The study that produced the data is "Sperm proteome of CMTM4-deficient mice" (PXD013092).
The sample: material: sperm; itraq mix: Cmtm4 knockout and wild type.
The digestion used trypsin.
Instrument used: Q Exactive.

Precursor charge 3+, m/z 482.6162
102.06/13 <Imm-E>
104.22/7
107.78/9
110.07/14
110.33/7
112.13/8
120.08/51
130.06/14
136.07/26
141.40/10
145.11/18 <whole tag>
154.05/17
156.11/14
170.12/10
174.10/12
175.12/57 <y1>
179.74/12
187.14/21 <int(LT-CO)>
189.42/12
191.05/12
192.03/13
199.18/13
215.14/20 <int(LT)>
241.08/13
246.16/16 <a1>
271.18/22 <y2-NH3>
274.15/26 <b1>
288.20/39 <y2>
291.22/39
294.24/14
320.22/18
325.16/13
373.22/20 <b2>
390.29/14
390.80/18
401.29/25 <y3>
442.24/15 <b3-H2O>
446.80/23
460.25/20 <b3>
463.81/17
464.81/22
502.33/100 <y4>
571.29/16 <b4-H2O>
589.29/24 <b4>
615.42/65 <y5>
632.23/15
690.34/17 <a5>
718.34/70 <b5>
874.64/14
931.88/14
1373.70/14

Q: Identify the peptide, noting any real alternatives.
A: {"(+144.10)-EVSEEILTILR": "99%"}

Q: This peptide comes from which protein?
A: Lipase (Lipo3, Q3UT41), residues 381 to 391; number of other genes with the same peptide: 4.

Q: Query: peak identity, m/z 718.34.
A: m/z 718.34 represents b5, namely the first 5 residues (EVSEE), charge 1+.

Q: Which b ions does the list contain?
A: b1, b2, b3, b4 and b5.